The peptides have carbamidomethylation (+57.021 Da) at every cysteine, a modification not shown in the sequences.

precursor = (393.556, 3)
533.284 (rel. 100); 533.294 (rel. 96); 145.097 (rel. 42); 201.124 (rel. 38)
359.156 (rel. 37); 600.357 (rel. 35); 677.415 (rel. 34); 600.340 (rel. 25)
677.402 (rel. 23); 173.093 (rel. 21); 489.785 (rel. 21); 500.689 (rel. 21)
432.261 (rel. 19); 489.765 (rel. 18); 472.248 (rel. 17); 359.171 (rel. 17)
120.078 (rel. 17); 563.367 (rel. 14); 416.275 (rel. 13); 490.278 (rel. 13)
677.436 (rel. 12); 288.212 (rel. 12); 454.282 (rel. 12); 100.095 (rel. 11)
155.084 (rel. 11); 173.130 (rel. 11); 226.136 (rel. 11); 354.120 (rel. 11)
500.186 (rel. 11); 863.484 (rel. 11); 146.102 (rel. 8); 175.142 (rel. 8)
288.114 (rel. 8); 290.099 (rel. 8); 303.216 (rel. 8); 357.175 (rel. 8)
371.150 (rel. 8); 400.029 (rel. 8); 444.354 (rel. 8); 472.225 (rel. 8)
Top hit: ISDSVNFLKR - firm
Mods: none
Chemical formula: C52H87N15O16
Monoisotopic mass: 1177.6455 Da
Share of listed intensity explained: 33%
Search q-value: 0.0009
Order taken from the database: S4-V5, F7-L8, K9-R10
Ion assignments:
- immonium F, 120.078
- a2, 173.130
- b2, 201.124
- internal-SDS, 290.099
- y2, 303.216
- y7^2, 432.261
- y8^2, 489.765
- y9^2, 533.284
- y4, 563.367
- y5, 677.415

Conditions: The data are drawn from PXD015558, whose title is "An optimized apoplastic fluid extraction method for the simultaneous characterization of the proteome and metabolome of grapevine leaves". Sampled organism(s): Vitis vinifera. Recorded for this sample: material: leaf apoplastic fluid; extract: apoplastic proteins, methanol/ammonium acetate precipitated, in-gel trypsin digest. Proteins were proteolysed with trypsin. Spectrometer: TripleTOF 6600.